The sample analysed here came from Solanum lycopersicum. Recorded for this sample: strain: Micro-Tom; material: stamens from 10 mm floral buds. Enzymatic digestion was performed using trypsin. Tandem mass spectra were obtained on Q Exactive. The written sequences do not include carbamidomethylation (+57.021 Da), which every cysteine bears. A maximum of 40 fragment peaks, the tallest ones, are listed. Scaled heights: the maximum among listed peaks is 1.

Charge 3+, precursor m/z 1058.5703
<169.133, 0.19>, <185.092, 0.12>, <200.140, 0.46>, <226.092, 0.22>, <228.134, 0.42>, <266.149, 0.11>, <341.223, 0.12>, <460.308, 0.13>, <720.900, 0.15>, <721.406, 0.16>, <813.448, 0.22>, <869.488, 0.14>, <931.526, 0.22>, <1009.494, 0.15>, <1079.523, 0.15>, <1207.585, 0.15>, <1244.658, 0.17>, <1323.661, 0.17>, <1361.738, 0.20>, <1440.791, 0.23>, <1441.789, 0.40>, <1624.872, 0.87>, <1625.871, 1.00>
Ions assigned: 460.308 = y4, 1244.658 = y11, 1440.791 = y13 +PV, 720.900 = y13++, 1624.872 = y15 +PS, 869.488 = y16++ +L, 228.134 = b2 +NI, 341.223 = b3 +L, 1009.494 = b10, 1323.661 = b13 +SQV, 200.140 = a2, 185.092 = int(PS), 721.406 = y13++ iso1, 1441.789 = y13 iso1, 1625.871 = y15 iso1
Top candidate: NILEAGPENASQVILPSPVLNEGELESLLK [good, 90%]
Modified residues: none
Elemental formula: C140H233N35O48
Theoretical neutral mass: 3172.6867 Da
Precursor error: +0.7 ppm
Bond coverage: 9 of 29
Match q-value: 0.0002
From protein: glutamate synthase (ferredoxin) (LOC101246028, A0A3Q7FLA3)
Protein positions: 629-658
Organism: Solanum lycopersicum
Residues the ladder does not order: N1-I2, E4-A10, S11-V13, P16-S17, P18-V19, L20-E26, S27-K30